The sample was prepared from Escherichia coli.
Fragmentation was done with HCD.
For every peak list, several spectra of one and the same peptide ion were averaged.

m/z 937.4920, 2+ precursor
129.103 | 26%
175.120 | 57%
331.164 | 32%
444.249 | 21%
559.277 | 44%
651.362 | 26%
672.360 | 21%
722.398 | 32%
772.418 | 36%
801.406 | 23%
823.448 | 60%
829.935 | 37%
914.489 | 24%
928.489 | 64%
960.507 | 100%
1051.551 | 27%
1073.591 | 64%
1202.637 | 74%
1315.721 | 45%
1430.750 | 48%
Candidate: SKDIDIELHTAGQYKR, probability 99%
Mods: none; Bond coverage: 11 of 15; Protein's organism: Escherichia coli; Residues whose order the peaks leave open: S1-K2, G12-K15
Fragment assignments: y8 at 960.507, y10 at 1202.637, parent-H2O 2+ at 928.489, y9 at 1073.591, y7 at 823.448, y1 at 175.120, y12 at 1430.750, y11 at 1315.721, b5 at 559.277, y14 2+ at 829.935, y13 2+ at 772.418, b3 at 331.164, y6 at 722.398, b9 at 1051.551, y5 at 651.362, b8 at 914.489, b7 at 801.406, b6 at 672.360, b4 at 444.249